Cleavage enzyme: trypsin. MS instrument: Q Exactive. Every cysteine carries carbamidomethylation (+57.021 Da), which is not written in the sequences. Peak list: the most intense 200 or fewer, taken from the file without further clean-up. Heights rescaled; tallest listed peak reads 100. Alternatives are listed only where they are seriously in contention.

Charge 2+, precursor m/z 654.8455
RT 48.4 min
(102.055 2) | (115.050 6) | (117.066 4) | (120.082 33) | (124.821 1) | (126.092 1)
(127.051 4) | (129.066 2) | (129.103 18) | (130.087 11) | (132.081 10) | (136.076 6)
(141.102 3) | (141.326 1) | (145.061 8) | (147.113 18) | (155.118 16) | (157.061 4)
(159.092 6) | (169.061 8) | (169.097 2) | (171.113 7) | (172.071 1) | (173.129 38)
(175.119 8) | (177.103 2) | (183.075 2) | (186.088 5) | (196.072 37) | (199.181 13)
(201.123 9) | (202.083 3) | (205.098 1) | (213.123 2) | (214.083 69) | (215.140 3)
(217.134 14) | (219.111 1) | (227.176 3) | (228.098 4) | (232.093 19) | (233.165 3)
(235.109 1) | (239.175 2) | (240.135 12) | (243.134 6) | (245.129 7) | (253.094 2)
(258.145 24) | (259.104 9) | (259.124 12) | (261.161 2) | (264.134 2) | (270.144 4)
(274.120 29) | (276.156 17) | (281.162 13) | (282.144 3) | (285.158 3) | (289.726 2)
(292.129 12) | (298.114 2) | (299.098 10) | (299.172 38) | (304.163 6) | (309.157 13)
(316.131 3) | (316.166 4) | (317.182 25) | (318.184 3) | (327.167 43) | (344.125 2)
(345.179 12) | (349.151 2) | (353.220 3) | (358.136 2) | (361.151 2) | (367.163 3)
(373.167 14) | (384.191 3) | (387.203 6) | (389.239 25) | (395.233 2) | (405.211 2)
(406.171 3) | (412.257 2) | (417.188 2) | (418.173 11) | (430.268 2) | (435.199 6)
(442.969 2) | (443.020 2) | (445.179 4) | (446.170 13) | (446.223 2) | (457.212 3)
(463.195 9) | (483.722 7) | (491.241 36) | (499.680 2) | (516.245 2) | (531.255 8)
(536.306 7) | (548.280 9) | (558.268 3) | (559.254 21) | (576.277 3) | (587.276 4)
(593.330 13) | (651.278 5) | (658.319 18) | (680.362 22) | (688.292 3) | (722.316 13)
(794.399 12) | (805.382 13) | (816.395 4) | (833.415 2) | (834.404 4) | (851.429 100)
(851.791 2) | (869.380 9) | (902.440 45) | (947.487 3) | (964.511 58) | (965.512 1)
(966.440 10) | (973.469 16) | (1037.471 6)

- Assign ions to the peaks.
  147.11 y1 +K
276.16 y2 +E
389.24 y3 +L
536.31 y4 +F
593.33 y5 +G
680.36 y6 +S
794.40 y7 +N
851.43 y8 +G
964.51 y9 +I
145.06 b2 +GS
232.09 b3 +S
345.18 b4 +I
129.10 y1-H2O
130.09 y1-NH3
258.15 y2-H2O
833.42 y8-H2O
834.40 y8-NH3
947.49 y9-NH3
127.05 b2-H2O
214.08 b3-H2O
327.17 b4-H2O
902.44 b10-H2O
117.07 a2
317.18 a4
171.11 internal IG
172.07 internal GN
173.13 internal SI-CO
177.10 internal GF-CO
199.18 internal II-CO
201.12 internal SI
202.08 internal NS
205.10 internal GF
215.14 internal LE-CO
227.18 internal II
233.17 internal FL-CO
243.13 internal LE
259.10 internal GNS
261.16 internal FL
285.16 internal IGN
292.13 internal SGF
318.18 internal GFL
405.21 internal SGFL
406.17 internal NSGF
102.06 imm(E)
120.08 imm(F)
965.51 y9 iso1

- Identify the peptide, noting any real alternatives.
  GSSIIGNSGFLEK (99%)
Another precursor seems to contribute: SWAPFAAM(+15.99)EER, charge 2, m/z 655.80; its peaks: y1 175.12, b2 274.12, y2 304.16, y5 651.28, y6 722.32, y7 869.38, y8 966.44, y9 1037.47